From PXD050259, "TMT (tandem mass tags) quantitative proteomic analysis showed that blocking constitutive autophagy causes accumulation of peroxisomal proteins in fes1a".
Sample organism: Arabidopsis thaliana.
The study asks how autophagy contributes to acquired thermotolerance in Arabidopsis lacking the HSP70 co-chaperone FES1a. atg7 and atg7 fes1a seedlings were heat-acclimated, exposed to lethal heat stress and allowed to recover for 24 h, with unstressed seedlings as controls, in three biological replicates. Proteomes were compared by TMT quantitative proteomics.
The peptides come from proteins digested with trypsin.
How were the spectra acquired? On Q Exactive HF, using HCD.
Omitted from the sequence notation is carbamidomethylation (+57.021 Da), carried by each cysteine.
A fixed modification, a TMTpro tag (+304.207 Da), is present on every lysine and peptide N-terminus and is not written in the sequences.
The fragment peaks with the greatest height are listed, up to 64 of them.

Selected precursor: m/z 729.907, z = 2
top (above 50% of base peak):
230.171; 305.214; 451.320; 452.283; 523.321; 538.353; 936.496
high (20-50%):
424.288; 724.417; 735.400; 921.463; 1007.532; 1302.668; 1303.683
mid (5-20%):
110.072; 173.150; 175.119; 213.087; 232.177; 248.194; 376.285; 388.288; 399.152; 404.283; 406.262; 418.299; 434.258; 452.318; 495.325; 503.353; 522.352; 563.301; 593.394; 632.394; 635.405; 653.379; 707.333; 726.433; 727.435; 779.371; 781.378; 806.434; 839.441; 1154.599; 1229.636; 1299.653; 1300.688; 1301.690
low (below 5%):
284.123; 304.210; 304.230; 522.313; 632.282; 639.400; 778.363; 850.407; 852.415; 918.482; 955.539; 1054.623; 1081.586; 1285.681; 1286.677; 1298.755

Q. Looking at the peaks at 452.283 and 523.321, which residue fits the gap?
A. Gap 71.038: alanine (A), residue mass 71.037.

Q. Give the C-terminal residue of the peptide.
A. K = lysine.

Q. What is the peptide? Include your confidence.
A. FAPDAN(+0.98)SK [0.99]

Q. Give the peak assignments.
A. 213.087 int PD, 284.123 int APD, 305.214 whole tag, 399.152 int PDAN(+0.98), 424.288 a_1, 451.320 y_1, 452.283 b_1, 495.325 a_2, 523.321 b_2, 538.353 y_2, 653.379 y_3, 724.417 y_4, 735.400 b_4, 806.434 b_5, 839.441 y_5, 918.482 y_6-H2O, 921.463 b_6, 936.496 y_6, 1007.532 y_7